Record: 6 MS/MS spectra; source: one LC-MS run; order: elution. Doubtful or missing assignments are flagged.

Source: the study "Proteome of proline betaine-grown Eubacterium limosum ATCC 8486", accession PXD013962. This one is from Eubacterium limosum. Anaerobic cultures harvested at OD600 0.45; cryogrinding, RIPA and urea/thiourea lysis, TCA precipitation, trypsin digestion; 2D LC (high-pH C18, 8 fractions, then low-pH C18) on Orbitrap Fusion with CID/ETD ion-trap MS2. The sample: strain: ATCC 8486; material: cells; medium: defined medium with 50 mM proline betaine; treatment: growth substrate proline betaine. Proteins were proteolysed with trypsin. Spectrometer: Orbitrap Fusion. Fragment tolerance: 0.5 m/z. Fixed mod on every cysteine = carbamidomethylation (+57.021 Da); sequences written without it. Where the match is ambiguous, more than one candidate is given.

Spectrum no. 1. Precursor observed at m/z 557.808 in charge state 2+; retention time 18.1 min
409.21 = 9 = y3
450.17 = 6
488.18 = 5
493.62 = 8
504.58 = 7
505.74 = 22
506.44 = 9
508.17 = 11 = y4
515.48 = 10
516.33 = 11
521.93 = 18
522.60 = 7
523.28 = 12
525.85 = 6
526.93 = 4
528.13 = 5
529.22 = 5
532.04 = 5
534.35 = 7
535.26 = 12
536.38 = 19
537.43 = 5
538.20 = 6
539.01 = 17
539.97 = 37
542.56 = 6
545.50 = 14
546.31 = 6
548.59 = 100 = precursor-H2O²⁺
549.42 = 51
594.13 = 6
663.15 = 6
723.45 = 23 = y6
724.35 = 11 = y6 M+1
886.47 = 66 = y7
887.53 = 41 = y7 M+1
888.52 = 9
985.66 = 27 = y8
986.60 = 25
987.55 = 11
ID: KVYSQVAYR via the M+1 peak - almost certain
Modified residues: none
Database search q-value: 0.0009
Precursor neutral mass: 1113.601 Da (M+1 peak)

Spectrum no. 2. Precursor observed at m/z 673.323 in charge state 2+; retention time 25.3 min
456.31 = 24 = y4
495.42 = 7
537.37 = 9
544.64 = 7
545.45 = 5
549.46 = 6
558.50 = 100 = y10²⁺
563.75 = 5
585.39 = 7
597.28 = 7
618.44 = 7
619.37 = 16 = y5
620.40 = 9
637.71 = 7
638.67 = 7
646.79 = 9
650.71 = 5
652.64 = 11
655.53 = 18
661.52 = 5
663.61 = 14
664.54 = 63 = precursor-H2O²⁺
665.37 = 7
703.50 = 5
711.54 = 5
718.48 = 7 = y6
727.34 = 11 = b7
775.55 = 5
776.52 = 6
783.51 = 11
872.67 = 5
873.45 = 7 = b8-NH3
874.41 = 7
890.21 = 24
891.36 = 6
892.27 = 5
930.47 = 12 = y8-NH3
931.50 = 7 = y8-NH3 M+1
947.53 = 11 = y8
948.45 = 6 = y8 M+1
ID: DDPANN[+0.9840]VYPLAR - about even; or DDPAN[+0.9840]NVYPLAR - less likely
Protein match: Aspartate-semialdehyde dehydrogenase (asd, A0ABT5UM82)
Species: Eubacterium limosum
Precursor neutral mass: 1344.631 Da

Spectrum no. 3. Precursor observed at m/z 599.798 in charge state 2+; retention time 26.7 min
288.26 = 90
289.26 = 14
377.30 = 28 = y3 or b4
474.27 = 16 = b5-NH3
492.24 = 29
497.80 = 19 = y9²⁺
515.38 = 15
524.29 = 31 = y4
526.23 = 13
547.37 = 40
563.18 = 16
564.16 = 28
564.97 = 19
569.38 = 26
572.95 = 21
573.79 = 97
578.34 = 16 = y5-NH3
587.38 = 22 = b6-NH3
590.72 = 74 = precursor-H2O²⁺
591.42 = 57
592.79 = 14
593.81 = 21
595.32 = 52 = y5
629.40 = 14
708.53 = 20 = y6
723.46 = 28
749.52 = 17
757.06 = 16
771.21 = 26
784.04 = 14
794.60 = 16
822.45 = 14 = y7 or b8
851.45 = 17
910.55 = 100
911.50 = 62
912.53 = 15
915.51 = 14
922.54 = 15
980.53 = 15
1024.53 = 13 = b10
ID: FGN[+0.9840]GNIAFTTR - highly likely
Modified residues: deamidation on N3
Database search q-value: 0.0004
Precursor neutral mass: 1197.581 Da

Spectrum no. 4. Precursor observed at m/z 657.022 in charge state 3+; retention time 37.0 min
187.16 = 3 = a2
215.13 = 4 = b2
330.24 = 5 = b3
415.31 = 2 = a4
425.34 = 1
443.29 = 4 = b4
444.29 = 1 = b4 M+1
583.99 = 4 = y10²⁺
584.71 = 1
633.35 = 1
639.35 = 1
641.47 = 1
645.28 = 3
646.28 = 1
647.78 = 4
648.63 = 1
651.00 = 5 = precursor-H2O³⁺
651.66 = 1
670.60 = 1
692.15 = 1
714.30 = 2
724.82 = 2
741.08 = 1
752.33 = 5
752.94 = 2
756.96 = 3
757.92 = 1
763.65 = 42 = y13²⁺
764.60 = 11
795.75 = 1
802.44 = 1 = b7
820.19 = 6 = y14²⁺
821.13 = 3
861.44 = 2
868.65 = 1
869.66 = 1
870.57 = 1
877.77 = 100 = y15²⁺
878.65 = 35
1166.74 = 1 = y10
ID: TIDLPFDVHLMISEPLK via the M+1 peak - highly likely
Modified residues: none
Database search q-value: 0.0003
Protein match: Ribulose-phosphate 3-epimerase (rpe, A0AAC9QS97)
Species: Eubacterium limosum
Precursor neutral mass: 1968.044 Da (M+1 peak)

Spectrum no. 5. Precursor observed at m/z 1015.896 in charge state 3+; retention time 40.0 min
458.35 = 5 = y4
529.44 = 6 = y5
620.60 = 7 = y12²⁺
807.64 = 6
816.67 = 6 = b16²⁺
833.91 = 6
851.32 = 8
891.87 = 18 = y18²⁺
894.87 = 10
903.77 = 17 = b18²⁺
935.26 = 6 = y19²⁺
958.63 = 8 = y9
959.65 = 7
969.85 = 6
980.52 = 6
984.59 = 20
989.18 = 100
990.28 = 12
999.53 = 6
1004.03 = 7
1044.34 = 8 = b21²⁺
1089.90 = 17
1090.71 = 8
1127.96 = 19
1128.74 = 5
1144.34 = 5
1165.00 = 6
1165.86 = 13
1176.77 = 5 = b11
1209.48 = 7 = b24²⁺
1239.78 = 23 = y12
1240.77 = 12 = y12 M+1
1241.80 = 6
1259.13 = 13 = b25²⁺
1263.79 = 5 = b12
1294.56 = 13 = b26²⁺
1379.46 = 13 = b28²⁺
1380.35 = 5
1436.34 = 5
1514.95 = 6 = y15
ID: VPHFINVAGIQSPGITSSPAIAQMVAGILR via the M+1 peak - highly likely
Modified residues: none
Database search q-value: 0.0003
Precursor neutral mass: 3044.666 Da (M+1 peak)

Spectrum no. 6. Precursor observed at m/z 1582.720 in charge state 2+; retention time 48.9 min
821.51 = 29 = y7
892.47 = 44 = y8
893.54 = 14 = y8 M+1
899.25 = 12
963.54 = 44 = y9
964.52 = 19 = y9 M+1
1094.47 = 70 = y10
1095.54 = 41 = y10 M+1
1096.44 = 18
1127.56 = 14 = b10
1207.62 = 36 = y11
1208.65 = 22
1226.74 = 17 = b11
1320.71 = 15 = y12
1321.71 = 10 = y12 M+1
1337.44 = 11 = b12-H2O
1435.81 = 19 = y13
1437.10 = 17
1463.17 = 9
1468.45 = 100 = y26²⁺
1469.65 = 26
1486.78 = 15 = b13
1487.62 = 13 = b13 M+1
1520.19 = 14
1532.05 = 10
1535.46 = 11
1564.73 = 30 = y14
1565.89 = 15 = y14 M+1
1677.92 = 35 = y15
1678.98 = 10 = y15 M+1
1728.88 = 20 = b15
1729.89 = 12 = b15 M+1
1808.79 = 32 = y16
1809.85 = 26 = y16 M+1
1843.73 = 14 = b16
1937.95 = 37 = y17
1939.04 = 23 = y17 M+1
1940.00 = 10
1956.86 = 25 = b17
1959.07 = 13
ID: IDPDVIDEDDVEMLEDLIMAACNEALSK via the M+1 peak - highly likely
Modified residues: only the fixed ones
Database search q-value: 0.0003
Protein match: Nucleoid-associated protein B2M23_11715 (B2M23_11715, A0A0U3FEL4)
Species: Eubacterium limosum
Precursor neutral mass: 3163.425 Da (M+1 peak)